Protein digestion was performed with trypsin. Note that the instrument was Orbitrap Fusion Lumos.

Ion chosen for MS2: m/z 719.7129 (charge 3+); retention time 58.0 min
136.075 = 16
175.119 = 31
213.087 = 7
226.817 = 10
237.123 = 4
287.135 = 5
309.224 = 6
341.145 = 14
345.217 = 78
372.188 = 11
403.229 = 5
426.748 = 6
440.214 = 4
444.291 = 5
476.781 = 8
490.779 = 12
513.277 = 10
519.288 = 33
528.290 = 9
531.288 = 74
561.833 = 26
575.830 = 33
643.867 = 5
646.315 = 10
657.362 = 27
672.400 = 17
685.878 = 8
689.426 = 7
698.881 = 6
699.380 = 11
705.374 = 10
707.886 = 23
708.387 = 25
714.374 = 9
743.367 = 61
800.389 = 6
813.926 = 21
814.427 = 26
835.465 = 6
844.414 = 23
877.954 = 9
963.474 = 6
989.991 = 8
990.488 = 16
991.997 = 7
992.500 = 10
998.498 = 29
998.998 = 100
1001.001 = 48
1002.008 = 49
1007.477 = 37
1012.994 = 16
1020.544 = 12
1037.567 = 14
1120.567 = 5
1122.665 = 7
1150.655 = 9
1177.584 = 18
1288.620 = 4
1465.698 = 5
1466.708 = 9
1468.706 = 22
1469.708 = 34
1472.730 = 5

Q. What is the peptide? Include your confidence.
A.
1. [+304.2071]-RLDYQGIYTPDQVER | 99%

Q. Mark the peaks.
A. y1 = 175.119, y3 = 403.229, y4 = 531.288, y5 = 646.315, y6 = 743.367, y6++ = 372.188, y7 = 844.414, y8 = 1007.477, y9 = 1120.567, y10 = 1177.584, y12 = 1468.706, b3 = 689.426, b3++ = 345.217, b4++ = 426.748, b5++ = 490.779, b6 = 1037.567, b6++ = 519.288, b7 = 1150.655, b7++ = 575.830, b8++ = 657.362, b9++ = 707.886, b11++ = 813.926, b12++ = 877.954, y2-NH3 = 287.135, y4-H2O = 513.277, y11-NH3 = 1288.620, b3-NH3 = 672.400, b4-NH3 = 835.465, b6-NH3 = 1020.544, b9-H2O++ = 698.881, a7 = 1122.665, internal PD = 213.087, internal PDQ = 341.145, internal PDQV = 440.214, imm Y = 136.075, b9++ isotope = 708.387, b11++ isotope = 814.427, y12 isotope = 1469.708

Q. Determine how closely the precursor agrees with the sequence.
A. Theory gives m/z 719.7135; the error is then -0.8 ppm.

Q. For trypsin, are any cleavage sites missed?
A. 1 found, after R1.

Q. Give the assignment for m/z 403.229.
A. Peak at m/z 403.229, assigned y3: the last 3 residues (VER), charge 1+.

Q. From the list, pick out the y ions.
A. y1, y3, y4, y5, y6, y7, y8, y9, y10 and y12.